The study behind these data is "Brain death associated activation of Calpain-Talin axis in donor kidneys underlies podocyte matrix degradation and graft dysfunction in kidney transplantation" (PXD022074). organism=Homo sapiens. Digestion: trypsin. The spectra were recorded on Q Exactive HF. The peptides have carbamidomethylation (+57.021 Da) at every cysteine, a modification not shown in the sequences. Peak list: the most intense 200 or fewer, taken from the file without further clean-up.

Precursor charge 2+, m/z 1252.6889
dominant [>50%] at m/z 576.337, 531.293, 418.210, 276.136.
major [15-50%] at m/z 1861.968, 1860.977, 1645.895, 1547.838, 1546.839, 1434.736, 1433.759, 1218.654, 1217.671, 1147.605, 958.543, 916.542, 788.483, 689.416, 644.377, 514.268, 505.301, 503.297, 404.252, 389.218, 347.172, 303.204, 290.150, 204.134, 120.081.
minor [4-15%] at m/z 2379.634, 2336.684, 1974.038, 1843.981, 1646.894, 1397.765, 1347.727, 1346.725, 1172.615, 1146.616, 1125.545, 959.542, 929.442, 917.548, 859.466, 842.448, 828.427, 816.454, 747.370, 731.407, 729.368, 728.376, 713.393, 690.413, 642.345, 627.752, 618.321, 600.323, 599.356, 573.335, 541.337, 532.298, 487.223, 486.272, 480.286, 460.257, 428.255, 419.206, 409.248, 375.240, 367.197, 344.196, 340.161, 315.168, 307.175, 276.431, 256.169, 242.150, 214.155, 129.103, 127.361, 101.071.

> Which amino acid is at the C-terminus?
Lysine (K).

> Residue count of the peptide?
Length: 24 residues.

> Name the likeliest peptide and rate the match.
{"AAFQIISQVISEATEQVLATTVGK": "99%"}

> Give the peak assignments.
Imm-Q 101.071 | Imm-F 120.081 | y1-H2O 129.103 | y2 204.134 | internal QI-CO 214.155 | internal QI 242.150 | internal FQ 276.136 | b3 290.150 | y3 303.204 | internal SQV 315.168 | internal AFQ 347.172 | internal FQI 389.218 | y4 404.252 | b4 418.210 | internal AFQI 460.257 | a5 503.297 | y5 505.301 | b5-NH3 514.268 | b5 531.293 | b5 isotope 532.298 | y6 576.337 | b6 644.377 | y7 689.416 | y7 isotope 690.413 | b7-H2O 713.393 | b7 731.407 | y8 788.483 | b8-NH3 842.448 | b8 859.466 | y9 916.542 | y9 isotope 917.548 | b9 958.543 | b9 isotope 959.542 | y11 1146.616 | y12 1217.671 | y13 1346.725 | y13 isotope 1347.727 | y14 1433.759 | y15 1546.839 | y15 isotope 1547.838 | y16 1645.895 | y16 isotope 1646.894 | y18-NH3 1843.981 | y18 1860.977 | y18 isotope 1861.968 | y19 1974.038

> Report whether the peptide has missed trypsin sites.
Missed sites: 0.

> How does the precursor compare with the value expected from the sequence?
theoretical_mz=1252.6840; error=+3.9 ppm.

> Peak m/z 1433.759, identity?
m/z 1433.759, ion y14, the last 14 residues (SEATEQVLATTVGK), charge 1+.

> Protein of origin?
A-kinase anchor protein 1, mitochondrial (AKAP1, Q92667), residues 347 to 370.